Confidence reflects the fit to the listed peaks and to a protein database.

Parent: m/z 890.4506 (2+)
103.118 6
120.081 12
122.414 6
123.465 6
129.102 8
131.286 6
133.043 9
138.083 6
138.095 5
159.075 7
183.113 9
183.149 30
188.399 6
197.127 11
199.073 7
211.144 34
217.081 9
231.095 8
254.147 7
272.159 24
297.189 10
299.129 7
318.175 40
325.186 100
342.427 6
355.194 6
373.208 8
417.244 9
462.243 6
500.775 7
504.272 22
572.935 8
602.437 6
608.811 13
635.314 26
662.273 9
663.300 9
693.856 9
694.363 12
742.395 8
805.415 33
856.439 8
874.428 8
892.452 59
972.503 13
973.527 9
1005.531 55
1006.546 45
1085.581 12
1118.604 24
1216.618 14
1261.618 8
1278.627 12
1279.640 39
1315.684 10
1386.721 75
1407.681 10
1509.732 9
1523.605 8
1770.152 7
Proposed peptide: TGLTEC(+57.02)ILSGIMSVNGK (0.99)
Modified residues: carbamidomethylation on C6 | Intensity explained: 39% | Measured neutral mass: 1778.887 Da | Stretches of unproven order: T1-G2, G10-I11, N15-K17
Marked peaks:
103.118 6 none
120.081 12 none
122.414 6 none
123.465 6 none
129.102 8 y1-H2O
131.286 6 none
133.043 9 C(cam) immonium
138.083 6 none
138.095 5 none
159.075 7 b2
183.113 9 none
183.149 30 none
188.399 6 none
197.127 11 none
199.073 7 none
211.144 34 none
217.081 9 none
231.095 8 none
254.147 7 b3-H2O
272.159 24 b3
297.189 10 none
299.129 7 none
318.175 40 y3
325.186 100 none
342.427 6 none
355.194 6 b4-H2O
373.208 8 b4
417.244 9 y4
462.243 6 none
500.775 7 none
504.272 22 y5
572.935 8 none
602.437 6 none
608.811 13 none
635.314 26 y6
662.273 9 b6
663.300 9 none
693.856 9 none
694.363 12 none
742.395 8 none
805.415 33 y8
856.439 8 none
874.428 8 y9-H2O
892.452 59 y9
972.503 13 none
973.527 9 none
1005.531 55 y10
1006.546 45 none
1085.581 12 none
1118.604 24 y11
1216.618 14 none
1261.618 8 y12-NH3
1278.627 12 y12
1279.640 39 none
1315.684 10 none
1386.721 75 none
1407.681 10 y13
1509.732 9 none
1523.605 8 none
1770.152 7 none

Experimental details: Sample origin: Homo sapiens. Experimental condition: fraction: 09. Fragmentation was done with HCD.